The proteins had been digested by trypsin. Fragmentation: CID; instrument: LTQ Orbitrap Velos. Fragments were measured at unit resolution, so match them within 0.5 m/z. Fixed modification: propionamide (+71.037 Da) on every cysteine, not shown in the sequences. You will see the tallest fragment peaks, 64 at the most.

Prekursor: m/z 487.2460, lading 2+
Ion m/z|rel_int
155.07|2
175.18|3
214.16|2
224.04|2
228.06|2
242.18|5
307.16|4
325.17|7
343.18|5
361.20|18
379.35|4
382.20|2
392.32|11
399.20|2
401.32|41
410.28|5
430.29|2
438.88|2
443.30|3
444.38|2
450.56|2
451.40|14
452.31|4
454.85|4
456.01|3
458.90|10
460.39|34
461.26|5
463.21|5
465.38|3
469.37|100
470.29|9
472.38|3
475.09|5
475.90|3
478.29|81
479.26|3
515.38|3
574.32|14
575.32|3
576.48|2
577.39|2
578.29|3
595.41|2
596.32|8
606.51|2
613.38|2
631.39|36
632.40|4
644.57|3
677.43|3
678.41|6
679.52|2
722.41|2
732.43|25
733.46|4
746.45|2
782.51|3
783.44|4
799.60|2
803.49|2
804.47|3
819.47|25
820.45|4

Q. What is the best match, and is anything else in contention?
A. GPSTGNVWR
P(correct): 99%

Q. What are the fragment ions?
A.
b2 155.07
y1 175.18
a3 214.16
b3 242.18
b4-H2O 325.17
b4 343.18
y2 361.20
b5-H2O 382.20
y7-H2O++ 401.32
y7++ 410.28
y3-NH3 443.30
y8++ 458.90
y3 460.39
y3 isotope 461.26
precursor-H2O++ 478.29
y4 574.32
y4 isotope 575.32
b7-H2O 595.41
b7-NH3 596.32
b7 613.38
y5 631.39
y5 isotope 632.40
y6 732.43
y6 isotope 733.46
y7 819.47
y7 isotope 820.45

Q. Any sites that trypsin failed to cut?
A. No, none.

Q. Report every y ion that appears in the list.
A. y1, y2, y3, y4, y5, y6, y7 and y8.